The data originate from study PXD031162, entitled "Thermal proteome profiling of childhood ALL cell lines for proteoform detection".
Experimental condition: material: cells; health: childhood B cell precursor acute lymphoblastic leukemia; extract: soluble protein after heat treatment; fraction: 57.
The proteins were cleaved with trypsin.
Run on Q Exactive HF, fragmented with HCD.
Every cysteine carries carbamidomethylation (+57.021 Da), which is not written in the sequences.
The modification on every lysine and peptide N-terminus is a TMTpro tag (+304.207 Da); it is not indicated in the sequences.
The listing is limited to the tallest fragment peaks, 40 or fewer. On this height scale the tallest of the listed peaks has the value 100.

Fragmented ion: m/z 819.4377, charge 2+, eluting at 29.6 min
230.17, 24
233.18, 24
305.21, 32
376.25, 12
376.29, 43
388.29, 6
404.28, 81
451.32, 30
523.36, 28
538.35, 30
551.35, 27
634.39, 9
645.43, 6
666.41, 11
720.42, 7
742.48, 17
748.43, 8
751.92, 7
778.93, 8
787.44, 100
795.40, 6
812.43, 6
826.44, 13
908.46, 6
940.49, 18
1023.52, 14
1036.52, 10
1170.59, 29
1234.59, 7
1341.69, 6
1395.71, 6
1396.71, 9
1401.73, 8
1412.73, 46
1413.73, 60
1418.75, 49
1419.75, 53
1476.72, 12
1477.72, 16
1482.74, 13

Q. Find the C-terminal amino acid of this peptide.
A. The residue is lysine (K).

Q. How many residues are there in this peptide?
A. 8 residues long.

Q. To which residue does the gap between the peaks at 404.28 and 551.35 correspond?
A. The gap comes to 147.07. The residue that fits is phenylalanine (F), residue mass 147.07.

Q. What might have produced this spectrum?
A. VFM[Oxidation]NCQSK
Confidence: very high, 99%
Alternatives: none

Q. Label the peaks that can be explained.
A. {"precursor-CH4SO++": 787.44, "b(1)": 404.28, "a(1)": 376.29, "tag ion": 305.21, "y(2)": 538.35, "y(1)": 451.32, "y(7)-CH4SO": 1170.59, "a(2)": 523.36, "b(2)": 551.35, "y(5)": 940.49, "y(6)-CH4SO": 1023.52, "y(4)": 826.44, "y(3)": 666.41, "b(6)-CH4SO": 1036.52, "b(3)-CH4SO": 634.39, "b(4)-CH4SO": 748.43, "y(7)": 1234.59, "b(5)-CH4SO": 908.46, "b(4)": 812.43, "b(4)-NH3": 795.40}

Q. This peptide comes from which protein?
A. UDP-glucose:glycoprotein glucosyltransferase 1 (UGGT1, Q9NYU2), residues 1020 to 1027.